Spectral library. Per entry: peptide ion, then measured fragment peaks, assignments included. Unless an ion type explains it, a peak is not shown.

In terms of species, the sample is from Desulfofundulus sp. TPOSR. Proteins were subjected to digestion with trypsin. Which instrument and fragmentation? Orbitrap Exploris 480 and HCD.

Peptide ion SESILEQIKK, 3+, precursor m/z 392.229
101.072|6 immonium Q
102.055|17 immonium E
129.103|42 y1-H2O
130.087|13 y1-NH3
147.114|27 y1
189.088|23 a2
201.124|61 internal-SI
242.188|9 internal-IK
257.198|8 y2-H2O
258.111|9 internal-EQ
275.208|26 y2
286.105|10 b3-H2O
304.116|21 b3
314.196|7 y5-H2O^2
371.192|24 internal-LEQ
379.744|18 y6^2
388.296|14 y3
417.199|9 b4
436.286|28 y7^2
484.277|9 internal-ILEQ
516.354|21 y4
627.384|20 y5-H2O
645.395|100 y5
758.480|76 y6
871.563|13 y7
Estimated probability: 0.90
Competing matches: SSEILEQIKK [0.10]